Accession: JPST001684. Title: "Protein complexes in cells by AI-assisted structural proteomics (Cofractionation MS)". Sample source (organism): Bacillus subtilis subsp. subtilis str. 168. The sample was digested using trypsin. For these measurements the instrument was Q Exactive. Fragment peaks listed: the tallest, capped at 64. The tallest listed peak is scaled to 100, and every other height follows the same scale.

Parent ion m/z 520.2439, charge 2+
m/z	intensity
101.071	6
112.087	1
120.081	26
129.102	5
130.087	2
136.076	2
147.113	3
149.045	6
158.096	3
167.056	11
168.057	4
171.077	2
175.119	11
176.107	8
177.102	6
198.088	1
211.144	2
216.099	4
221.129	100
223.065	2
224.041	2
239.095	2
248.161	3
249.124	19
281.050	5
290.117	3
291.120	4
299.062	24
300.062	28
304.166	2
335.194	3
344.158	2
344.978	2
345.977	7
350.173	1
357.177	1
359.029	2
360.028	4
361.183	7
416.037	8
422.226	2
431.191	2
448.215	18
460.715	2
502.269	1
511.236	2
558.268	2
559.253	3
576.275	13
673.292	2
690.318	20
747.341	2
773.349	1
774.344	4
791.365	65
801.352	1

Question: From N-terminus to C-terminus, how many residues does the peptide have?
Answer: It has 9 residues.

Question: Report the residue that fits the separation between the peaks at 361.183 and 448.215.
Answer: The two peaks differ by 87.032; this matches serine (S), residue mass 87.032.

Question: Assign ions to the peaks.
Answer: y1 at 175.119 | y3 at 361.183 | y4 at 448.215 | y5 at 576.275 | y6 at 690.318 | y7 at 791.365 | b2 at 249.124 | b3 at 350.173 | y3-17 at 344.158 | y4-17 at 431.191 | y4-17(2+) at 216.099 | y5-18 at 558.268 | y5-17 at 559.253 | y6-17 at 673.292 | y7-18 at 773.349 | y7-17 at 774.344 | y8-18(2+) at 460.715 | a2 at 221.129 | p-18(2+) at 511.236 | immonium Q at 101.071 | immonium R-17 at 112.087 | immonium F at 120.081

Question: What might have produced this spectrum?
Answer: TFTNQSGER
Probability correct: 0.99
Alternative assignments: none close

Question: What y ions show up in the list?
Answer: y1, y3, y4, y5, y6 and y7.

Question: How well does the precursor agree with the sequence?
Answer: The expected m/z is 520.2438, making the error +0.2 ppm.

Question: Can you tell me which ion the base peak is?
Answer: m/z 221.129 is a2: the first 2 residues (TF), charge 1+, minus CO.

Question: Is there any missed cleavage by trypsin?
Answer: No missed sites.